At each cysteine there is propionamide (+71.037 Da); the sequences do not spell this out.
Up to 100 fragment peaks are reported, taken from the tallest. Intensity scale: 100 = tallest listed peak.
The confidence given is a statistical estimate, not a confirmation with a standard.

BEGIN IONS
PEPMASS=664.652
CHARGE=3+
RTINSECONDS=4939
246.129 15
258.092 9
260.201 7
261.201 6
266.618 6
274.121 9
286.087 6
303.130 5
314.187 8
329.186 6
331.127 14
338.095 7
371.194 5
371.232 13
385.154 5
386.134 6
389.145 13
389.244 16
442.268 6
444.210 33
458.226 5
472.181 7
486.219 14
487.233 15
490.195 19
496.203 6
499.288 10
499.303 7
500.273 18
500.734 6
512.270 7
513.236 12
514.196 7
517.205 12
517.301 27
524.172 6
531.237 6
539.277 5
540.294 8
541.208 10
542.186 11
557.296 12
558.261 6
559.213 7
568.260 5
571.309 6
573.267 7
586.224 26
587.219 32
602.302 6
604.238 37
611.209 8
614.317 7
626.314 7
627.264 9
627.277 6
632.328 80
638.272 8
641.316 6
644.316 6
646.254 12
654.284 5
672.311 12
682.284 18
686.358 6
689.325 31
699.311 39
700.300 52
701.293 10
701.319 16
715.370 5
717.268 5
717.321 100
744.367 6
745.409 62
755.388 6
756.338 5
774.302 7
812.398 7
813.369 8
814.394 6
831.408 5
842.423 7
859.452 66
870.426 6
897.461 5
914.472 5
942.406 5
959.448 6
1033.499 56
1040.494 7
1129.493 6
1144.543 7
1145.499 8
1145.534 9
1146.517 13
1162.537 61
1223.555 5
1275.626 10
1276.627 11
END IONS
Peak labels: b6+ 717.321 | y5+ 632.328 | y7+ 859.452 | y6+ 745.409 | y9+ 1162.537 | y8+ 1033.499 | b6-NH3+ 700.300 | b6-H2O+ 699.311 | b5+ 604.238 | int(DTNL) 444.210 | a6+ 689.325 | y4+ 517.301 | b5-H2O+ 586.224 | b4+ 490.195 | y4-NH3+ 500.273 | y3+ 389.244 | int(LDQE) 486.219 | int(DTN) 331.127 | y3-H2O+ 371.232 | b3+ 389.145 | int(WDTN) 517.205 | y10+ isotope 1276.627 | y4-H2O+ 499.288 | y10+ 1275.626 | b2+ 274.121 | b7-NH3+ 813.369 | b4-H2O+ 472.181 | y9-H2O+ 1144.543 | y2+ 260.201 | y7-NH3+ 842.423 | y9-NH3++ 573.267 | b7-H2O+ 812.398 | y5-H2O+ 614.317 | b8+ 959.448 | int(TNLI) 442.268 | int(QEL) 371.194
Hits:
1) SWDTNLIECNLDQELK (prob. 0.99)
Molecular formula: C85H134N22O31S
Explained intensity: 64%
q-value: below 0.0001
Protein match: Microtubule-associated protein 1B (MAP1B, P46821)
Protein positions: 65-80
Order not fixed by the main ion series: S1-W2, L15-K16

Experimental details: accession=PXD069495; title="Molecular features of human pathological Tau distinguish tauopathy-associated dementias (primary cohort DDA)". The analysed material came from Homo sapiens. Conditions of this sample: material: cerebral cortex; clinical group: chronic traumatic encephalopathy; extract: sarkosyl-insoluble fraction. Protease for the digest: trypsin. Measurements were performed with timsTOF Pro as the instrument.